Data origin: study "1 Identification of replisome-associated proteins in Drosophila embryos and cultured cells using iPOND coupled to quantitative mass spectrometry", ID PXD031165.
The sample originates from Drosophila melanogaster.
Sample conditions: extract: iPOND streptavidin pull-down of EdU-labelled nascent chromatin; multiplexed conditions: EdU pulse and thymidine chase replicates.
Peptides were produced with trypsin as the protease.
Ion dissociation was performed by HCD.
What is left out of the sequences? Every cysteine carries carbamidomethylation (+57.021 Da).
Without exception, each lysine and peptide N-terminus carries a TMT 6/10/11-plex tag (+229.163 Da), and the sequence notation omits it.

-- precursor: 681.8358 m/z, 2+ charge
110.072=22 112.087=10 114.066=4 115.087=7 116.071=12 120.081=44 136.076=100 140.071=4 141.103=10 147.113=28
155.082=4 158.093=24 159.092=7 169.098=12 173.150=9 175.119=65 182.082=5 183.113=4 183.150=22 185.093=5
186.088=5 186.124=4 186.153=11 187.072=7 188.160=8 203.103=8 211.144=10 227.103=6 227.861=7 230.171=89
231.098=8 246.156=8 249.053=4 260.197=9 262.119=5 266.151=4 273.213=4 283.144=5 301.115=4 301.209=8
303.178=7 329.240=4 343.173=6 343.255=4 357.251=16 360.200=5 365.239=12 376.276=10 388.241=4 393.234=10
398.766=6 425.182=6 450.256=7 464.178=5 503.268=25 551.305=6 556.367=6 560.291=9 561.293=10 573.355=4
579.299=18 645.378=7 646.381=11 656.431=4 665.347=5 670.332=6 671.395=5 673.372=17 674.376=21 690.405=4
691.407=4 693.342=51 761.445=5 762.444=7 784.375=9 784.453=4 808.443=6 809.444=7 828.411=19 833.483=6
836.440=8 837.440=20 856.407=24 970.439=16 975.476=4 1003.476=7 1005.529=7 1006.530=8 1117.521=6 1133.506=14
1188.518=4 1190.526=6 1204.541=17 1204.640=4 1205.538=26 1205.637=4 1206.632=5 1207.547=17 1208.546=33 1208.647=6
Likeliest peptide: YGENYFNAR
Reliability: 99%
Alternatives: none found
Modifications: only the fixed ones
Monoisotopic mass: 1361.6567 Da
Error: +0.3 ppm
Explained intensity: 47%
Protein: Nuclear pore complex protein Nup93-1 (Nup93-1, Q9XZ06)
Protein positions: 440-448
Protein's organism: Drosophila melanogaster
Order not fixed by the main ion series: none
Labelled peaks: y(1)+ at 175.119, y(2)+ at 246.156, y(3)+ at 360.200, y(5)+ at 670.332, y(6)+ at 784.375, y(8)+ at 970.439, b(1)+ at 393.234, b(2)+ at 450.256, b(3)+ at 579.299, b(4)+ at 693.342, b(5)+ at 856.407, b(6)+ at 1003.476, b(7)+ at 1117.521, y(1)-NH3+ at 158.093, y(3)-NH3+ at 343.173, b(3)-H2O+ at 561.293, a(1)+ at 365.239, a(3)+ at 551.305, a(4)+ at 665.347, a(5)+ at 828.411, a(6)+ at 975.476, int GEN at 301.115, int NYF at 425.182, int GENY at 464.178, imm. R-NH3 at 112.087, imm. F at 120.081, imm. Y at 136.076, tag ion at 230.171